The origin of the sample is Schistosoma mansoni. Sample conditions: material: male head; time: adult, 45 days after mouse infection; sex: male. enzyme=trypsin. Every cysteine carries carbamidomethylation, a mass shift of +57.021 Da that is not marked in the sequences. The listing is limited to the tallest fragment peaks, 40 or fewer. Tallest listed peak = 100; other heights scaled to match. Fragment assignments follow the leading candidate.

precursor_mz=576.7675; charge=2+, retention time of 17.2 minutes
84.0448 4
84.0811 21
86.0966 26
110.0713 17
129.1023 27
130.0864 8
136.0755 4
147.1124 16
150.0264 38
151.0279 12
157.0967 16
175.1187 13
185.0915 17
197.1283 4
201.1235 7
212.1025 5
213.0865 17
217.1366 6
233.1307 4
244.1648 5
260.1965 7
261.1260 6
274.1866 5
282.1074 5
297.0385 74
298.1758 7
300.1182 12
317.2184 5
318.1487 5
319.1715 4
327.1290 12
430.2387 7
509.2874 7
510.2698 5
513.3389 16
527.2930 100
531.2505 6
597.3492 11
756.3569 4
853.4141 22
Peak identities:
ion	m/z
a2	157.0967
y1	175.1187
b2	185.0915
b3-H2O	282.1074
b3	300.1182
int(DPN)	327.1290
y4	430.2387
y5-NH3	510.2698
y5	527.2930
y7	756.3569
y8	853.4141
Interpretation: SPDPNDPPSAR - 99%
Mods: none | Molecular formula: C47H73N15O19 | Monoisotopic mass: 1151.5207 Da | Mass error: -0.2 ppm | Share of listed intensity explained: 36% | Cleavages seen: 6 of 10 | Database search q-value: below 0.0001 | From protein: Family S28 unassigned peptidase (S28 family) (G4VRT6) | Order not shown by the fragments: S1-P2, N5-D6, P8-A10